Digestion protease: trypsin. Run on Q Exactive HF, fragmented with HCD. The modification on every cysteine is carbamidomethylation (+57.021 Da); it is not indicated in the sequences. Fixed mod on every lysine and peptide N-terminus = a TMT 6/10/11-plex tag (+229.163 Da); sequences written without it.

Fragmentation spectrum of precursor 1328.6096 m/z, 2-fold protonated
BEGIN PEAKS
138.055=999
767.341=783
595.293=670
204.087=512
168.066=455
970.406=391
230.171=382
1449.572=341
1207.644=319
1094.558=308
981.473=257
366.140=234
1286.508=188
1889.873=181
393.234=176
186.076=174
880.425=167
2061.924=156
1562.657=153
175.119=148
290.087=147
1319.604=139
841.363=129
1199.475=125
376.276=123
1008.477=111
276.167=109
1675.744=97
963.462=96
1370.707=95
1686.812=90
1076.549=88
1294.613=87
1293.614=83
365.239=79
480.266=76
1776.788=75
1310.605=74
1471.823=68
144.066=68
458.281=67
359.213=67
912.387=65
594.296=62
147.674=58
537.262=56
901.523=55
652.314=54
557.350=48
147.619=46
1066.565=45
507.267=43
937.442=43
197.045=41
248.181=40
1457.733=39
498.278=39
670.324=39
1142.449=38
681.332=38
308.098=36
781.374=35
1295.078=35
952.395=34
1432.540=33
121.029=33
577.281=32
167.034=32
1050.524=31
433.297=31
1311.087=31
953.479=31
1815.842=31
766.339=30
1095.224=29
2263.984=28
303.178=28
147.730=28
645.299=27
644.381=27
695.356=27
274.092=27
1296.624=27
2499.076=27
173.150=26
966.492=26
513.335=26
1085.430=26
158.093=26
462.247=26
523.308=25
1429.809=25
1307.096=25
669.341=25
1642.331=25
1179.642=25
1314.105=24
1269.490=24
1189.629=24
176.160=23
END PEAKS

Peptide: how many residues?
22 residues.

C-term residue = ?
The residue is arginine (R).

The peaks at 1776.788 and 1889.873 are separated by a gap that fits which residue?
Spacing 113.085 -> leucine or isoleucine (L/I), residue mass 113.084.

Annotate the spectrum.
158.093 (y1-17), 175.119 (y1), 230.171 (cleaved tag), 303.178 (y2), 365.239 (a1), 393.234 (b1), 480.266 (b2), 507.267 (y4), 577.281 (b3-18), 594.296 (y5), 595.293 (b3), 652.314 (b4), 681.332 (y6), 767.341 (b5), 841.363 (y7), 880.425 (b6), 952.395 (y8-18), 953.479 (a7), 963.462 (b7-18), 970.406 (y8), 981.473 (b7), 1066.565 (a8), 1076.549 (b8-18), 1085.430 (y9), 1094.558 (b8), 1142.449 (y10), 1179.642 (a9), 1189.629 (b9-18), 1199.475 (y11), 1207.644 (b9), 1269.490 (y12-17), 1286.508 (y12), 1319.604 (precursor-18(2+)), 1370.707 (b10), 1432.540 (y13-17), 1449.572 (y13), 1457.733 (b11), 1562.657 (y14), 1675.744 (y15), 1686.812 (b14), 1776.788 (y16), 1815.842 (b15), 1889.873 (y17), 2061.924 (y19), 2263.984 (y21)

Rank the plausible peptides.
{"YSDGDLTLIYSGGDECSSGFQR": "confident"}

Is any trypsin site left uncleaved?
None present.

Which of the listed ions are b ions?
b1, b2, b3, b4, b5, b6, b7, b8, b9, b10, b11, b14 and b15.

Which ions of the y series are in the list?
y1, y2, y4, y5, y6, y7, y8, y9, y10, y11, y12, y13, y14, y15, y16, y17, y19 and y21.